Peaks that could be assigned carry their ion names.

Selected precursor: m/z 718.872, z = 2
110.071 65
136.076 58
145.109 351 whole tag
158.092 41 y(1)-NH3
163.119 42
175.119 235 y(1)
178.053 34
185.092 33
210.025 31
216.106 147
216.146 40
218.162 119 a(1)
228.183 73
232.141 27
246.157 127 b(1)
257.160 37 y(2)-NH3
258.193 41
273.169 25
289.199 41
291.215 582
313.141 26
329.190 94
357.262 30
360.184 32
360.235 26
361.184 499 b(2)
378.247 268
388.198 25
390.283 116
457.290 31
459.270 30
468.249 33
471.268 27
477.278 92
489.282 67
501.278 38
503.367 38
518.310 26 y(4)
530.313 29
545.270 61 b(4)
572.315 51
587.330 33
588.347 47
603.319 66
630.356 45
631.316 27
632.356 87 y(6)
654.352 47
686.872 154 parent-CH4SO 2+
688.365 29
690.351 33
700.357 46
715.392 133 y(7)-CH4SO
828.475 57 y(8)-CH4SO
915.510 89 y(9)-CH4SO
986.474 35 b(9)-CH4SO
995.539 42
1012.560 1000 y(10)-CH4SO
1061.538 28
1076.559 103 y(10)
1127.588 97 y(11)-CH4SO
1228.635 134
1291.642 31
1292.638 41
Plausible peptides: {"(+144.10)-TDPSIM(+15.99)GGMIVR": "99%"}
Formula: C57[13C]3H105N16[15N]O19S2; Cleavages seen: 6 of 11; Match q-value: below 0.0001; Protein: ATP synthase peripheral stalk subunit OSCP, mitochondrial (Atp5po, Q9DB20); Order taken from the database: P3-S4, I5-M6, M9-V11

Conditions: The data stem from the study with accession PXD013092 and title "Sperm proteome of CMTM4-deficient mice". The sample comes from Mus musculus. Recorded for this sample: material: sperm; itraq mix: Cmtm4 knockout and wild type. Cleavage enzyme: trypsin. The mass spectrometer used for acquisition was Q Exactive.